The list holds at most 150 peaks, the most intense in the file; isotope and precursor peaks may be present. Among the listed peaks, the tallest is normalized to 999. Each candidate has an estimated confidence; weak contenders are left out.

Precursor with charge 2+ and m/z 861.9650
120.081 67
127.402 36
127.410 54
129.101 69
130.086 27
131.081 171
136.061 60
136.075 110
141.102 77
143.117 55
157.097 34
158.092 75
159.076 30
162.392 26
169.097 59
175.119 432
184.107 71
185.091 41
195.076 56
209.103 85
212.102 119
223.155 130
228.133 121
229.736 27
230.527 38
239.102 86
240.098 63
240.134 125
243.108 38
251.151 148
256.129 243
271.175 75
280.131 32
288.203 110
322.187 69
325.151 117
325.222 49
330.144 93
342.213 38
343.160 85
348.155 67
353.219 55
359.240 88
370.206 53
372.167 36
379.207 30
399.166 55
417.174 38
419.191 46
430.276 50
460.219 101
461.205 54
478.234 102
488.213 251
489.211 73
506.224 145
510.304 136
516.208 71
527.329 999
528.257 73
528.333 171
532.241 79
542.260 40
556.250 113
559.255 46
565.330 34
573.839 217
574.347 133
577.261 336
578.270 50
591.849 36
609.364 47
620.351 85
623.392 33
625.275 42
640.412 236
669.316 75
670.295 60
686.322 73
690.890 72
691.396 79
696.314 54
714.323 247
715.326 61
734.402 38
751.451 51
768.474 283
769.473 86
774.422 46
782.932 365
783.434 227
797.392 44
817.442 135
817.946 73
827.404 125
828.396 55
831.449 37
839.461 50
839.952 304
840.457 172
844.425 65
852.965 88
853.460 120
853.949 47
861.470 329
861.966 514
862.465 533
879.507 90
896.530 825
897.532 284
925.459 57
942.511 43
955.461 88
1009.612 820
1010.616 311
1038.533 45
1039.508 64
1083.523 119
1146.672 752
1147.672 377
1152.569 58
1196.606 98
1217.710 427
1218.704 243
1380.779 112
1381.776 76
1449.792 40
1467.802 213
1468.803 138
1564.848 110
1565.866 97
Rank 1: (cam)-TPSYAHLQQIPAAIR
Estimated confidence: 0.80
Observed mass: 1721.915 Da
Annotated peaks:
a1: 131.081
imm(Y): 136.075
int. PA-CO: 141.102
int. PS-CO: 157.097
y1-NH3: 158.092
b1: 159.076
int. PA: 169.097
y1: 175.119
int. PS: 185.091
int. AH: 209.103
int. HL-CO: 223.155
a2: 228.133
int. PAA: 240.134
int. HL: 251.151
b2: 256.129
y2-NH3: 271.175
y2: 288.203
int. AHL: 322.187
b3-H2O: 325.151
int. PSY-H2O: 330.144
y3-NH3: 342.213
b3: 343.160
int. PSY: 348.155
int. IPAA: 353.219
y3: 359.240
int. LQQ: 370.206
int. YAH: 372.167
int. HLQ: 379.207
int. PSYA: 419.191
y4: 430.276
b8(2+): 478.234
b4-H2O: 488.213
b4: 506.224
y5-NH3: 510.304
y5: 527.329
y5 13C: 528.333
b9(2+): 542.260
int. PSYAH: 556.250
b5-H2O: 559.255
y10-NH3(2+): 565.330
y10(2+): 573.839
y10(2+) 13C: 574.347
b5: 577.261
b5 13C: 578.270
y11(2+): 609.364
y6-NH3: 623.392
y6: 640.412
a6: 686.322
y12(2+): 690.890
y12(2+) 13C: 691.396
b6-H2O: 696.314
b6: 714.323
b6 13C: 715.326
y13(2+): 734.402
y7-NH3: 751.451
y7: 768.474
y7 13C: 769.473
y14-NH3(2+): 774.422
y14(2+): 782.932
y14(2+) 13C: 783.434
b7: 827.404
parent-H2O(2+): 852.965
parent-NH3(2+): 853.460
parent(2+): 861.966
parent(2+) 13C: 862.465
y8-NH3: 879.507
y8: 896.530
y8 13C: 897.532
b8: 955.461
y9: 1009.612
y9 13C: 1010.616
b9: 1083.523
y10: 1146.672
y10 13C: 1147.672
b10: 1196.606
y11: 1217.710
y11 13C: 1218.704
y12: 1380.779
y12 13C: 1381.776
y13-H2O: 1449.792
y13: 1467.802
y13 13C: 1468.803
y14: 1564.848

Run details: The sample under study is from Escherichia coli. The enzyme used for digestion was trypsin. Fragmentation by HCD; spectra measured on Q Exactive.